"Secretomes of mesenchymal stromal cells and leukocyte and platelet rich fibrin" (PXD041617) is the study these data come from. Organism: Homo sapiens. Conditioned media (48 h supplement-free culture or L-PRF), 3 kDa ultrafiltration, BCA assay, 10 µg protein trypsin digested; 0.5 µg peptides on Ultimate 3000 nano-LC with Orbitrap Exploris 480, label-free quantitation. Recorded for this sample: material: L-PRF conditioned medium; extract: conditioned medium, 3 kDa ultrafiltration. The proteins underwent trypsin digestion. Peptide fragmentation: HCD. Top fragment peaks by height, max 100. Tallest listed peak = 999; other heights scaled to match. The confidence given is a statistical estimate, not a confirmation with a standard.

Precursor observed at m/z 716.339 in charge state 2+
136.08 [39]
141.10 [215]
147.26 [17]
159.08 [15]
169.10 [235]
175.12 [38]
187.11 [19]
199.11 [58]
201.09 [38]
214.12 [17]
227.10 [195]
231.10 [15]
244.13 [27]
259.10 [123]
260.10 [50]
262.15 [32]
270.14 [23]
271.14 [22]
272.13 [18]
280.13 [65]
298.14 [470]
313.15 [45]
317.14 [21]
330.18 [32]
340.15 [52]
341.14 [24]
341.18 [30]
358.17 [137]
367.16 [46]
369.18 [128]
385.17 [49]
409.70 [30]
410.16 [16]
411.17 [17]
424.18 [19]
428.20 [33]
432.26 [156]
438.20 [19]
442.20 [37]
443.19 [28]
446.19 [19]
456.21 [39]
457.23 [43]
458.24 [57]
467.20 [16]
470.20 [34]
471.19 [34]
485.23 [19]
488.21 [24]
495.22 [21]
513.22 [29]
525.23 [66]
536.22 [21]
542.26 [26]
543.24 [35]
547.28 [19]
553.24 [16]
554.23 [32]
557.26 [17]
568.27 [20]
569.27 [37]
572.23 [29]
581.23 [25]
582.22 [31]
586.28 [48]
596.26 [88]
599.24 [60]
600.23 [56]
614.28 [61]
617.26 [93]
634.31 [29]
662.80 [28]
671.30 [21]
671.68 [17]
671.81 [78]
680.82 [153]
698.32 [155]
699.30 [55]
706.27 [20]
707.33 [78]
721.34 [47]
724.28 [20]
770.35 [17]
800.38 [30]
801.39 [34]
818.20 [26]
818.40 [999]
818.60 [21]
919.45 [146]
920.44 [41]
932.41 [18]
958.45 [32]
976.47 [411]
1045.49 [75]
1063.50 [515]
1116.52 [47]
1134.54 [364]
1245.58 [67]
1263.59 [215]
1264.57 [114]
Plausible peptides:
* APEASGTPSSDAVSR	0.99
Modified residues: none; Formula: C57H94N18O25; Monoisotopic mass: 1430.6638 Da; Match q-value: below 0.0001
Identified fragments: a2 141.10, AS internal 159.08, b2 169.10, y1 175.12, VS internal 187.11, TP internal 199.11, EA internal 201.09, PE internal 227.10, y2 262.15, a3 270.14, b3-H2O 280.13, b3 298.14, a4 341.18, b4 369.18, PEAS internal 385.17, y8++ 409.70, y4 432.26, b5-H2O 438.20, PEASG internal 442.20, b5 456.21, b6-H2O 495.22, b6 513.22, y5 547.28, a7 586.28, b7-H2O 596.26, b7 614.28, y6 634.31, y14-H2O++ 671.81, y14++ 680.82, precursor-H2O++ 707.33, y7 721.34, y8-H2O 800.38, y8 818.40, y9 919.45, y10-H2O 958.45, y10 976.47, y11-H2O 1045.49, y11 1063.50, y12-H2O 1116.52, y12 1134.54, y13-H2O 1245.58, y13 1263.59